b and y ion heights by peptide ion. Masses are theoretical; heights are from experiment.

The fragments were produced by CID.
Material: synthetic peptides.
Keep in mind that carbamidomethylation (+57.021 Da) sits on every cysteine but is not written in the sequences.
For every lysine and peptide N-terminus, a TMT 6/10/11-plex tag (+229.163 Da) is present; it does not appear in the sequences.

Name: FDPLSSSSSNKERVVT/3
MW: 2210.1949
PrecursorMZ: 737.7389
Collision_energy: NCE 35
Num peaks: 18
377.239 4 b1
474.303 4 y4
492.266 43 b2
589.318 2 b3
603.346 1 y5
624.859 1 y9^2
668.375 2 y10^2
702.402 5 b4
711.891 2 y11^2
755.407 3 y12^2
789.434 1 b5
804.935 4 b11^2
811.949 1 y13^2
860.476 100 y14^2
869.457 10 b12^2
917.989 6 y15^2
960.604 1 y6
997.041 2 b14^2

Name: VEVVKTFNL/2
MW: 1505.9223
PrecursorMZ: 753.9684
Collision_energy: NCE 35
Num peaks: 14
329.239 7 b1
393.213 7 y3
458.281 20 b2
507.342 16 b5^2
525.331 1 y7^2
557.350 23 b3
631.400 22 b7^2
656.418 10 b4
688.421 100 b8^2
851.519 12 y5
950.587 12 y6
1013.676 2 b5
1049.656 14 y7
1178.698 15 y8

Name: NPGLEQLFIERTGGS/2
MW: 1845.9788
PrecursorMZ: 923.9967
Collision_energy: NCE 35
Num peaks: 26
344.213 43 b1
441.266 2 b2
477.242 18 y5
498.287 10 b3
606.284 9 y6
611.371 14 b4
618.815 2 y11^2
719.368 16 y7
740.414 20 b5
752.394 15 y14^2
763.930 13 b11^2
814.454 9 b12^2
842.965 8 b13^2
866.437 23 y8
868.473 27 b6
871.475 43 b14^2
979.521 15 y9
981.557 19 b7
1107.579 21 y10
1128.625 20 b8
1236.622 18 y11
1241.709 12 b9
1349.706 7 y12
1370.752 12 b10
1406.727 9 y13
1503.780 100 y14

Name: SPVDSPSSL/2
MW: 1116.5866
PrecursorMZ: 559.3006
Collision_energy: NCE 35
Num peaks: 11
219.134 10 y2
317.202 6 b1
403.219 71 y4
490.251 19 y5
513.323 23 b3
605.278 13 y6
628.350 26 b4
715.382 100 b5
801.399 6 y8
899.467 23 b7
986.499 6 b8

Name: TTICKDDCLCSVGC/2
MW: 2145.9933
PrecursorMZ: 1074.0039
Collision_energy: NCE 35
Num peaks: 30
331.218 1 b1
432.266 5 b2
545.350 7 b3
582.201 3 y5
646.850 74 b7^2
695.285 2 y6
705.380 3 b4
721.817 1 y10^2
726.865 20 b8^2
783.407 25 b9^2
801.833 1 y11^2
855.316 16 y7
858.375 2 y12^2
863.422 36 b10^2
906.938 84 b11^2
908.899 2 y13^2
956.473 90 b12^2
970.343 3 y8
984.983 100 b13^2
1062.638 3 b5
1177.665 38 b6
1292.692 51 b7
1442.628 3 y10
1452.723 3 b8
1565.807 8 b9
1602.658 9 y11
1715.742 2 y12
1725.837 1 b10
1812.870 1 b11
1816.790 5 y13

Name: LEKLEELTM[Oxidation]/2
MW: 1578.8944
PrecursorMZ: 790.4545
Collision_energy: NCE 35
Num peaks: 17
267.101 3 y2
343.254 4 b1
471.823 4 b4^2
472.297 11 b2
536.344 35 b5^2
600.866 73 b6^2
657.408 85 b7^2
707.932 100 b8^2
751.354 1 y6
829.555 4 b3
942.639 5 b4
1071.681 9 b5
1108.612 5 y7
1200.724 9 b6
1237.655 4 y8
1313.808 11 b7
1414.856 3 b8

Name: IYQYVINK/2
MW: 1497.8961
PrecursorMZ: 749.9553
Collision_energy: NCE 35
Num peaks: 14
343.254 49 b1
376.276 46 y1
490.319 51 y2
506.318 34 b2
603.403 66 y3
634.376 60 b3
702.471 51 y4
797.440 57 b4
865.534 57 y5
896.508 69 b5
993.593 34 y6
1009.592 43 b6
1123.635 20 b7
1156.656 100 y7

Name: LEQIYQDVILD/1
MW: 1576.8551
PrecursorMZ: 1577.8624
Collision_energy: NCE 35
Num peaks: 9
472.297 4 b2
600.355 14 b3
713.440 19 b4
876.503 17 b5
1004.561 19 b6
1119.588 96 b7
1218.657 86 b8
1331.741 100 b9
1444.825 64 b10

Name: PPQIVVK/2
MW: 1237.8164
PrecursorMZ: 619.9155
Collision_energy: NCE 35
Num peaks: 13
327.223 3 b1
376.276 61 y1
424.276 1 b2
456.808 3 y6^2
475.344 43 y2
552.334 25 b3
574.413 58 y3
665.418 40 b4
687.497 19 y4
764.487 43 b5
815.555 9 y5
863.555 49 b6
912.608 100 y6

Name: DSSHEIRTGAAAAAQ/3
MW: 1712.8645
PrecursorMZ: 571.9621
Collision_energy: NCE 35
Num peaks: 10
218.114 3 y2
289.151 1 y3
393.185 1 b5^2
527.778 1 b7^2
642.331 2 b10^2
677.849 3 b11^2
713.368 21 b12^2
748.886 57 b13^2
784.405 100 b14^2
785.363 17 b5

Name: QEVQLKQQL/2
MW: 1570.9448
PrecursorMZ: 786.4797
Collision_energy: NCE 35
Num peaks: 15
358.229 14 b1
487.271 33 b2
586.340 20 b3
592.874 42 b6^2
656.903 48 b7^2
714.398 26 b4
720.932 100 b8^2
745.477 29 y4
827.482 18 b5
858.561 19 y5
986.620 27 y6
1085.688 31 y7
1184.740 9 b6
1214.731 23 y8
1312.799 2 b7

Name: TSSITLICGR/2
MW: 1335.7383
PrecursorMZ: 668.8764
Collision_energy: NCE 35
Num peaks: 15
232.140 5 y2
331.218 23 b1
392.171 17 y3
418.250 16 b2
460.255 6 y8^2
503.771 5 y9^2
505.255 48 y4
618.339 67 y5
719.387 100 y6
832.498 100 b6
919.503 53 y8
945.582 72 b7
1006.535 77 y9
1105.612 16 b8
1162.634 25 b9

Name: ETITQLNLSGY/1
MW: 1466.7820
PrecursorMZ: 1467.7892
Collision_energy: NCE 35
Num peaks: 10
460.260 7 b2
573.345 16 b3
674.392 16 b4
802.451 46 b5
895.452 1 y8
915.535 57 b6
1029.578 82 b7
1142.662 100 b8
1229.694 66 b9
1286.715 23 b10

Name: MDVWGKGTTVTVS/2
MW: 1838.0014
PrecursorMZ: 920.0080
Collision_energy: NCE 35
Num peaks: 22
361.211 3 b1
476.238 32 b2
575.306 10 b3
588.336 9 b6^2
616.847 5 b7^2
667.371 13 b8^2
682.393 2 y11^2
717.894 41 b9^2
761.385 9 b4
767.429 42 b10^2
818.407 100 b5
867.487 55 b12^2
1021.609 4 y8
1078.631 11 y9
1175.665 5 b6
1232.686 1 b7
1264.710 9 y10
1333.734 1 b8
1363.778 13 y11
1434.781 1 b9
1478.805 4 y12
1533.850 1 b10